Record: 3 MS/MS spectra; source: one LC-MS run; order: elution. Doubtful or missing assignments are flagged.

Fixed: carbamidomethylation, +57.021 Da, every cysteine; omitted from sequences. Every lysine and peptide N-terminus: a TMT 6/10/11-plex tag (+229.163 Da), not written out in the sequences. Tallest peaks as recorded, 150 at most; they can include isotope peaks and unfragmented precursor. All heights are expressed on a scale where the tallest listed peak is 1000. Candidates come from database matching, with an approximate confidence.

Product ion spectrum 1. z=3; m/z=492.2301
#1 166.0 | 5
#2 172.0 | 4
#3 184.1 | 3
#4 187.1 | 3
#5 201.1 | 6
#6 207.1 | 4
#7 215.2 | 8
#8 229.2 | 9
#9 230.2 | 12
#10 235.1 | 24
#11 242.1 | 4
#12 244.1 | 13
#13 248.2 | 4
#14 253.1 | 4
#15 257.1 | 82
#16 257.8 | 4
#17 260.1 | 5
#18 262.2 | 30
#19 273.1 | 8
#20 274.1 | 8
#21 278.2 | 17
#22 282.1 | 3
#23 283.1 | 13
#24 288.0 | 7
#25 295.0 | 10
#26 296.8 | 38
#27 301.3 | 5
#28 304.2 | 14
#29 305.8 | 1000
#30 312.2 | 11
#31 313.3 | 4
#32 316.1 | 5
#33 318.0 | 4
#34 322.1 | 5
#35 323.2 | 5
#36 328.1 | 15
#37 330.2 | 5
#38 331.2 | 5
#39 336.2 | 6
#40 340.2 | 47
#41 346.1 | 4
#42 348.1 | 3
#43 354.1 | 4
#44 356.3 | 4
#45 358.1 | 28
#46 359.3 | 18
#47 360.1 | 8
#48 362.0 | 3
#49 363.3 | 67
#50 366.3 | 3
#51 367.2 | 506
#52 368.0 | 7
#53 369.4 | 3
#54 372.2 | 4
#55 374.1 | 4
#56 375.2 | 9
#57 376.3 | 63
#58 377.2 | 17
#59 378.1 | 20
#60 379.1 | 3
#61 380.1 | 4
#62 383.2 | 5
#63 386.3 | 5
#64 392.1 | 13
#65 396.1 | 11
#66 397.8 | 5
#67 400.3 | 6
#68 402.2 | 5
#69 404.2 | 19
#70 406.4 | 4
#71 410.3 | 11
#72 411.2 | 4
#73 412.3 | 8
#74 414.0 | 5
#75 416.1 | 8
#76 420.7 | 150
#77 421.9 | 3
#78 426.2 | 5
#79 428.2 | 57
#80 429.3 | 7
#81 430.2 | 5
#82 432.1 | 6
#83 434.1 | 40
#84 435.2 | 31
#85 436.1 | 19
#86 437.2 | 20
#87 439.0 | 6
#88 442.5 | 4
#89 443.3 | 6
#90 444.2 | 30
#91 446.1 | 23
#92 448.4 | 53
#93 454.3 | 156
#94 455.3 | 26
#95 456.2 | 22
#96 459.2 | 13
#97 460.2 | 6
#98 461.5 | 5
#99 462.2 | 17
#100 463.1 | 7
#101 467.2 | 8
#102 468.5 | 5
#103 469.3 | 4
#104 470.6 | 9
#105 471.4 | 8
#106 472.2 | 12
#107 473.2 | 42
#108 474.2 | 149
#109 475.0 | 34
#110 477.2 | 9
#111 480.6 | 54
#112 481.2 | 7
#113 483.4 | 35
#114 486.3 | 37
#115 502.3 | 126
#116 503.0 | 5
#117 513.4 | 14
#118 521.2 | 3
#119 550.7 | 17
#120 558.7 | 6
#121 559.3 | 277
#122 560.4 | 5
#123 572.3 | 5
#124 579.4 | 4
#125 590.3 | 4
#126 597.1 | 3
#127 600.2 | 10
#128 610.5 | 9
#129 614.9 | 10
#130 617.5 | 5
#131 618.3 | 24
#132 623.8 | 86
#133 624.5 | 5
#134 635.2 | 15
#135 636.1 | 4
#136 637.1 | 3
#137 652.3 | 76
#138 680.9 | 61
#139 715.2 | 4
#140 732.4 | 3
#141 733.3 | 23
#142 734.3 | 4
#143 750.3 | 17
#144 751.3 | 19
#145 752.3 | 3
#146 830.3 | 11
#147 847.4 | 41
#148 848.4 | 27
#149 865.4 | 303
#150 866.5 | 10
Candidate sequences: none found
Neutral mass: 1473.668 Da

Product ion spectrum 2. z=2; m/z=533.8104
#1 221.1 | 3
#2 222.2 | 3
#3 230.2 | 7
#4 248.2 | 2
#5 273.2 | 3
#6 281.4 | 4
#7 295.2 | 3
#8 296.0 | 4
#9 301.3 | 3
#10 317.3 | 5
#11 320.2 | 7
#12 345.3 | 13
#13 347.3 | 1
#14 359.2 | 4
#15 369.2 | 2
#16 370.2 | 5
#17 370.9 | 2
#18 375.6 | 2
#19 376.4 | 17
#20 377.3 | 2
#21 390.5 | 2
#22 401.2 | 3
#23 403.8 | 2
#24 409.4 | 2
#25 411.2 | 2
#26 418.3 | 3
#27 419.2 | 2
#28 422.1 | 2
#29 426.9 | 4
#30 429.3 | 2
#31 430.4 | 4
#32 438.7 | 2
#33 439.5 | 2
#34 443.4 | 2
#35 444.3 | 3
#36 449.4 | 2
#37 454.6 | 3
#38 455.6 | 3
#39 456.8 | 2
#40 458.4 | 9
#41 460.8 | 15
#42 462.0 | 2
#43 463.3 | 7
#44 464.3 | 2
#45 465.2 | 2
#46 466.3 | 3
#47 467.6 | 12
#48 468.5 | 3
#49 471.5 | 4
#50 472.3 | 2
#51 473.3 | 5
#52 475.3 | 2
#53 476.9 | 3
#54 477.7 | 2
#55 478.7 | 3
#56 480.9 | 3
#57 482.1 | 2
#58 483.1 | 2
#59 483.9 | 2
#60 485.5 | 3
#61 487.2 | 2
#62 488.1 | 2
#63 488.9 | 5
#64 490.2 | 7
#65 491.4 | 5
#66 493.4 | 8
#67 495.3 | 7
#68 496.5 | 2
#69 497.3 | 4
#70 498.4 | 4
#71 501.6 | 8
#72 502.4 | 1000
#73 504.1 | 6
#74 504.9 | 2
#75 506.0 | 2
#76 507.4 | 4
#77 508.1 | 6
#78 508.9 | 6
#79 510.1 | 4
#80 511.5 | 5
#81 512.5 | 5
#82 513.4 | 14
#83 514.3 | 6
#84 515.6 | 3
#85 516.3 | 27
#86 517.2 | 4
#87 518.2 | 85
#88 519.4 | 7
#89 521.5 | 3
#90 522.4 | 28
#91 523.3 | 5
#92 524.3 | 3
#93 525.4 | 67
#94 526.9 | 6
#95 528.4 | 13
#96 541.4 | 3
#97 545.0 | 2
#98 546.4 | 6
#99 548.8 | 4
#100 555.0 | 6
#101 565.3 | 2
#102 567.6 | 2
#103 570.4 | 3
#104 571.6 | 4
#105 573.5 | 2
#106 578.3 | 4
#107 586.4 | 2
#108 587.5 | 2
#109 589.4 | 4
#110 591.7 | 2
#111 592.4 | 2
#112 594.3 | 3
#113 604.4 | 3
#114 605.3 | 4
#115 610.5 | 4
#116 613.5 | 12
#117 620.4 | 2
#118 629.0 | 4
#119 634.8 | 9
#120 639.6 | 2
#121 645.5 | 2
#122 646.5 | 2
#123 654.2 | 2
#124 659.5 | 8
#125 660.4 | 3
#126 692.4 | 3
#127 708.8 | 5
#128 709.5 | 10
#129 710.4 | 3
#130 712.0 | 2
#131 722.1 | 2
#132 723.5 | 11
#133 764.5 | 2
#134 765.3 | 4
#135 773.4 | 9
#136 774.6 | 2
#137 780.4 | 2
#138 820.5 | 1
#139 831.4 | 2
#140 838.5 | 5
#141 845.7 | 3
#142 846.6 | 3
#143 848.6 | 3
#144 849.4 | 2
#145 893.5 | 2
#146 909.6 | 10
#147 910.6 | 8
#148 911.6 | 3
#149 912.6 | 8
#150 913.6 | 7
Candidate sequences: unidentified
Neutral mass: 1065.606 Da

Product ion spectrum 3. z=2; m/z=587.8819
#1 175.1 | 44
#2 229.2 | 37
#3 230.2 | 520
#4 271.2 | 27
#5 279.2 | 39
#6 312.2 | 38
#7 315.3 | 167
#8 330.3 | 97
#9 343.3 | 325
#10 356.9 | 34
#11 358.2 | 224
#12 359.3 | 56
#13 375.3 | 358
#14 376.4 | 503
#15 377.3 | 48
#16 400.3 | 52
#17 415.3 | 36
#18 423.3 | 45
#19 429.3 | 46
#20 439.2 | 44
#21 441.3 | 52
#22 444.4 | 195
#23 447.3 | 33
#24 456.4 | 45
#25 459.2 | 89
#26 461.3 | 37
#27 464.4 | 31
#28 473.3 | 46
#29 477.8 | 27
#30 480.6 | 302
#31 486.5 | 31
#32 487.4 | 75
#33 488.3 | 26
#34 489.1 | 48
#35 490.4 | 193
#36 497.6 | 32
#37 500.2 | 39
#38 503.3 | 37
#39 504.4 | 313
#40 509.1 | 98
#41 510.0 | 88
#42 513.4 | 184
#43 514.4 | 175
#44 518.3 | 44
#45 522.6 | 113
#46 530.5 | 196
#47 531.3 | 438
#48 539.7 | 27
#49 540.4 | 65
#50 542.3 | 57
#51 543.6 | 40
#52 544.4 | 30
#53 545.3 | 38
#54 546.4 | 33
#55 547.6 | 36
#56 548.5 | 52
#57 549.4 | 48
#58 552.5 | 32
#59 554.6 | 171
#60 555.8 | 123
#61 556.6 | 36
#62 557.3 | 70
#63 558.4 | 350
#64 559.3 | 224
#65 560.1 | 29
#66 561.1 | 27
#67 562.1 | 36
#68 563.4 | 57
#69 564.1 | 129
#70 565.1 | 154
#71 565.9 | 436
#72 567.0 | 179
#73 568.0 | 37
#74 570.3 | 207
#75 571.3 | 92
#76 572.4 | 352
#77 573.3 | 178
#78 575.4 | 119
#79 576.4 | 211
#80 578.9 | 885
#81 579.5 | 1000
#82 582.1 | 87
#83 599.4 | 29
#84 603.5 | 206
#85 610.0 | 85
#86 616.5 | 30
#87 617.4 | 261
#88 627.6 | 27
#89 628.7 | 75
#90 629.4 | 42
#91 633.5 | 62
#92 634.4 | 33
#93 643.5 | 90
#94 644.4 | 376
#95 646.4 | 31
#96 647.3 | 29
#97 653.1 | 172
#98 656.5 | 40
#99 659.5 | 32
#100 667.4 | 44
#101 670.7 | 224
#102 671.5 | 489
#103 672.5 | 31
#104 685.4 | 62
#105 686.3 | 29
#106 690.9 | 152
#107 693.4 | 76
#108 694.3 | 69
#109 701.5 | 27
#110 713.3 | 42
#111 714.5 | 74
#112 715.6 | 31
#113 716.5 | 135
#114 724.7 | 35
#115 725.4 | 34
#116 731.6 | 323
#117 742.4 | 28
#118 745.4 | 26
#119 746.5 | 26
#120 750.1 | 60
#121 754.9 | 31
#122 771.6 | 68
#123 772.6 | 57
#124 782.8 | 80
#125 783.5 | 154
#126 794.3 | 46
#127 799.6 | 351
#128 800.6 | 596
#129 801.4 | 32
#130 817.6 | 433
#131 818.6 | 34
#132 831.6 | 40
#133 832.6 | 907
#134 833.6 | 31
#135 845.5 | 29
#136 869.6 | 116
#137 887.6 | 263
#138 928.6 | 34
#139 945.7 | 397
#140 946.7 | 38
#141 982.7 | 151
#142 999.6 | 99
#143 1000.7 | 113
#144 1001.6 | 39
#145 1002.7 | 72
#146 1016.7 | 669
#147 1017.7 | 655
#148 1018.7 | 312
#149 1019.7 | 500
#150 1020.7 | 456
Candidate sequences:
- LGSAIQK [60%]
- something else [40%]
Neutral mass: 1173.749 Da
What each peak is: 832.6 [y6], 578.9 [parent-H2O++], 376.4 [y1], 671.5 [b5], 799.6 [b6], 558.4 [b4], 343.3 [b1], 504.4 [y2], 617.4 [y3], 530.5 [a4], 315.3 [a1], 643.5 [a5], 540.4 [b4-H2O], 400.3 [b2], 377.3 [y1 13C], 833.6 [y6 13C], 672.5 [b5 13C], 599.4 [y3-H2O]

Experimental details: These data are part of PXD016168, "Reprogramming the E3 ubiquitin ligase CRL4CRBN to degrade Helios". Material from Homo sapiens was analysed. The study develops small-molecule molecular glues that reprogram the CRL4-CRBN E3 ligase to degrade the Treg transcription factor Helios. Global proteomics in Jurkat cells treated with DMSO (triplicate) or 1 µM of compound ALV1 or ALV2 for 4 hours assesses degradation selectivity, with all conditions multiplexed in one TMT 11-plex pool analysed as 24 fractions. Conditions of this sample: run type: fraction series; strain: Jurkat; material: cells; health: T-cell acute lymphoblastic leukemia cell line; time: 4 hours; tmt channels: vehicle (DMSO) x3, ALV1 1 µM, ALV2 1 µM; fraction: 13. Proteolysis: trypsin. The spectra come from Orbitrap Fusion Lumos, and fragmentation was by CID. Fragments were measured at unit resolution, so match them within 0.5 m/z.